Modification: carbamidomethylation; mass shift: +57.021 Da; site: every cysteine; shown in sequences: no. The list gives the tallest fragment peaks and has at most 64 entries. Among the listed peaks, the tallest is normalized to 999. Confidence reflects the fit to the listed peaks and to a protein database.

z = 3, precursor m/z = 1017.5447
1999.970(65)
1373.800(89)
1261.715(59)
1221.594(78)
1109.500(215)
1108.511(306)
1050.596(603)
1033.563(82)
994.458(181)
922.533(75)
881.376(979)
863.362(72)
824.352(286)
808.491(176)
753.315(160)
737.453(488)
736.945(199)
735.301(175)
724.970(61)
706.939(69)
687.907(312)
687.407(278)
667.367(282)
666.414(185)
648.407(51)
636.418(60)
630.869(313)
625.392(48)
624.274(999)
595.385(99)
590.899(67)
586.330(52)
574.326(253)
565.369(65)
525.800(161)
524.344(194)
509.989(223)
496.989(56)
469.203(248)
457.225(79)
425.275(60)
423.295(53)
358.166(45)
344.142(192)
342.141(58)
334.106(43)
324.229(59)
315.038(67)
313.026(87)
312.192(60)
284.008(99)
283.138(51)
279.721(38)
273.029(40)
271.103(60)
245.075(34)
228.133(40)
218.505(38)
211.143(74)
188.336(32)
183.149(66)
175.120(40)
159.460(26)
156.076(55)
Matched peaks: 156.076 y1, 183.149 internal PL-CO, 211.143 internal PL, 228.133 internal LN, 245.075 internal ED, 271.103 y2, 283.138 internal PNA, 312.192 b3, 324.229 internal PLL, 342.141 y3, 344.142 internal VED, 423.295 internal PLLV, 425.275 b4, 457.225 internal IVED, 469.203 internal PNAAD, 524.344 b5, 565.369 internal PLLVAA, 595.385 b6, 624.274 y6, 648.407 b7-H2O, 666.414 b7, 667.367 internal PLIVED, 735.301 y7-H2O, 737.453 b8, 753.315 y7, 808.491 b9, 824.352 y8, 863.362 y9-H2O, 881.376 y9, 922.533 b10, 994.458 y10, 1033.563 b11-NH3, 1050.596 b11, 1108.511 y11, 1221.594 y12, 1373.800 b14
Proposed peptide: TPLLVAAAANQPLIVEDLLNLGAEPNAADH (confident, 99%)
Monoisotopic mass: 3049.6084 Da | Precursor error: +1.3 ppm | Share of listed intensity explained: 69% | Bond coverage: 20 of 29 | Precursor neutral mass: 3049.612 Da

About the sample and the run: This one is from Homo sapiens. Fragmentation method: HCD.